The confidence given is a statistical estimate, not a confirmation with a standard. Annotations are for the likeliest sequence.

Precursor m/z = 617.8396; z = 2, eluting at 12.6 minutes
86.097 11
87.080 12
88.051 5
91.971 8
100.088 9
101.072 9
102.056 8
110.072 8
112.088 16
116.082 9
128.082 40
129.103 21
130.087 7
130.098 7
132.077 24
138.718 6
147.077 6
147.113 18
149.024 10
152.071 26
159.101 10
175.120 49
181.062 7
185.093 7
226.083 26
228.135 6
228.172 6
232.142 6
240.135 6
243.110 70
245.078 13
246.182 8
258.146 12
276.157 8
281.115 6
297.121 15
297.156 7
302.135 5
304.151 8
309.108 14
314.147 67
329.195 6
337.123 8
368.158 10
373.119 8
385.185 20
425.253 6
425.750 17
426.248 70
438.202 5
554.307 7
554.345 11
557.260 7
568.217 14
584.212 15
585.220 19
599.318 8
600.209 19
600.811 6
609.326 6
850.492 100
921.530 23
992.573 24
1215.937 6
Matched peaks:
- Q immonium, 101.072
- R-NH3 immonium, 112.088
- y1, 175.120
- b2-NH3, 226.083
- y2, 232.142
- int. AAP, 240.135
- b2, 243.110
- b3-NH3, 297.121
- int. PAQ, 297.156
- b3, 314.147
- y3, 329.195
- b4-NH3, 368.158
- b4, 385.185
- int. PAQK, 425.253
- y8^2, 425.750
- y4, 426.248
- y5, 554.345
- p-NH3^2, 609.326
- y8, 850.492
- y9, 921.530
- y10, 992.573
Peptide candidates: {"NQAAPAQKPPGR": "confident"}
Mods: none; Formula: C52H87N19O16; Precursor error: +5.5 ppm; Intensity explained: 55%; Bonds covered: 8 of 11; From protein: EZH inhibitory protein (EZHIP, Q86X51); Protein's organism: Homo sapiens; Precursor neutral mass: 1233.665 Da

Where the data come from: Organism: Homo sapiens. Sample conditions: strain: U2OS Flp-In/T-REx; material: cells, chromatin-enriched fraction; treatment: UV-C irradiation; dose: 20 J/m2; time: 1 h after UV; medium: DMEM with 10% fetal bovine serum. The digestion used trypsin. The measurements used Q Exactive as the mass spectrometer and HCD for fragmentation.